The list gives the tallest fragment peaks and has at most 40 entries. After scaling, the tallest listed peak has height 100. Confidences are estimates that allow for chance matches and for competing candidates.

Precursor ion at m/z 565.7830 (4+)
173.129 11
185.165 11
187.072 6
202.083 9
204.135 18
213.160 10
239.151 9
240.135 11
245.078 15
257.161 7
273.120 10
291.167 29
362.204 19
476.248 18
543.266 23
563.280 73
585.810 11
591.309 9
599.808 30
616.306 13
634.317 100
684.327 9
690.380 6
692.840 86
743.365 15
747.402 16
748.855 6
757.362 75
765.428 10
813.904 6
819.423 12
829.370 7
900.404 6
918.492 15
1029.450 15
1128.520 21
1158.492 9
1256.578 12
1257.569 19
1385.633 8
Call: KQVEAERDELADELASNASGK
Confidence in the match: high, 99%
Modified residues: none
Error: +2.2 ppm
Matched intensity: 74%
Bonds covered: 11 of 20
Measured neutral mass: 2259.103 Da
Stretches of unproven order: K1-Q2, V3-E9, A11-D12, G20-K21
Ion assignments:
204.135	y2 +GK
291.167	y3 +S
362.204	y4 +A
476.248	y5 +N
563.280	y6 +S
634.317	y7 +A
747.402	y8 +L
257.161	b2 +KQ
543.266	b9²⁺
599.808	b10²⁺ +L
692.840	b12²⁺ +AD
757.362	b13²⁺ +E
813.904	b14²⁺ +L
616.306	y7-H2O
239.151	b2-H2O
240.135	b2-NH3
684.327	b12-NH3²⁺
748.855	b13-NH3²⁺
187.072	int AD
202.083	int SN
245.078	int DE
273.120	int ASN

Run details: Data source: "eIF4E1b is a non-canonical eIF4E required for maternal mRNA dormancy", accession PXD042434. Sample: Danio rerio. Proteins were proteolysed with trypsin. Which fragmentation method? HCD.